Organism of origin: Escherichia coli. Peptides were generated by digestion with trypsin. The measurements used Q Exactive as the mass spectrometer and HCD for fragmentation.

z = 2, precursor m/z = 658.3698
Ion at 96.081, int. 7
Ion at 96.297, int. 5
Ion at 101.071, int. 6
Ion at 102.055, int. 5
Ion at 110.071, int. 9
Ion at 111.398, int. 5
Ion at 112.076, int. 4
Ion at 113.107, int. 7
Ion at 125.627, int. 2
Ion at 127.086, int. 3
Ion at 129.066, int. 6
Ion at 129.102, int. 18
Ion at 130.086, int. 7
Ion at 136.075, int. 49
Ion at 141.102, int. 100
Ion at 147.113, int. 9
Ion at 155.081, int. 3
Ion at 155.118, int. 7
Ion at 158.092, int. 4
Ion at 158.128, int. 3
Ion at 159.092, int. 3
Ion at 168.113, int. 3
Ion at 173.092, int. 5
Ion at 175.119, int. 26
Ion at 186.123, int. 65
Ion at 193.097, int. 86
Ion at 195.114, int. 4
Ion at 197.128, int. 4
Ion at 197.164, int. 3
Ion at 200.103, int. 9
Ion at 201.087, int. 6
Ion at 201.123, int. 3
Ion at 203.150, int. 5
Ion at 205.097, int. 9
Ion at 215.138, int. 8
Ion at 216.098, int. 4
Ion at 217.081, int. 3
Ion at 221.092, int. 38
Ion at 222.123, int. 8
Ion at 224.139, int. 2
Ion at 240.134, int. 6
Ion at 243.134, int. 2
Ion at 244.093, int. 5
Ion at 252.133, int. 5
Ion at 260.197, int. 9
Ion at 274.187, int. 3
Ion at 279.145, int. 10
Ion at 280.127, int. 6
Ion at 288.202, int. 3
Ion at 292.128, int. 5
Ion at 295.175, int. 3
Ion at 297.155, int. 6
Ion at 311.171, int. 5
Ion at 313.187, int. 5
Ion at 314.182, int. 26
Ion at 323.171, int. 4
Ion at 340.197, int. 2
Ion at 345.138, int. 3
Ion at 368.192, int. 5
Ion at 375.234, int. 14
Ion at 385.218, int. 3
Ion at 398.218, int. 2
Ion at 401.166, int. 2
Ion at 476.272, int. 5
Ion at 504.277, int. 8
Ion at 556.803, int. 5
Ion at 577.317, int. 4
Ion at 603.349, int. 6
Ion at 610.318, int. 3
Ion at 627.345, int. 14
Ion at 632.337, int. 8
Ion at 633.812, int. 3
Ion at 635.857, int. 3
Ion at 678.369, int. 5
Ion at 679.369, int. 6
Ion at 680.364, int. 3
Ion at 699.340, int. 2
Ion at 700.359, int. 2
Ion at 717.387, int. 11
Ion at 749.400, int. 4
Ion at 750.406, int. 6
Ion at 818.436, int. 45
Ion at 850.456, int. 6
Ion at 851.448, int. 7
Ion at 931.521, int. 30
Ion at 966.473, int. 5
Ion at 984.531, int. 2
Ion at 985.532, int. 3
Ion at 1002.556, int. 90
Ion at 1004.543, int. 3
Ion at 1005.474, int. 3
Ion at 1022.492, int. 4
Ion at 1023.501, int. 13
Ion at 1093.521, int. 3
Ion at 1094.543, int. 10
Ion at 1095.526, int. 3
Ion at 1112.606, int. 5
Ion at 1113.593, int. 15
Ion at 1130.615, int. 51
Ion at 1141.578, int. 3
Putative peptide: (+57.02)-KQAITNVESIR (prob. 0.60); or K(+57.02)QAITNVESIR (prob. 0.30)
The site of the modification is ambiguous.
Fragment assignments for the leading candidate:
175.119 y1
288.202 y2
375.234 y3
504.277 y4
603.349 y5
717.387 y6
818.436 y7
931.521 y8
1002.556 y9
1130.615 y10
186.123 b1
314.182 b2
385.218 b3
158.092 y1-NH3
700.359 y6-NH3
985.532 y9-NH3
1112.606 y10-H2O
1113.593 y10-NH3
556.803 y10-H2O^2
297.155 b2-NH3
368.192 b3-NH3
398.218 b7-NH3^2
158.128 a1
313.187 internal QAI
101.071 imm Q
102.055 imm E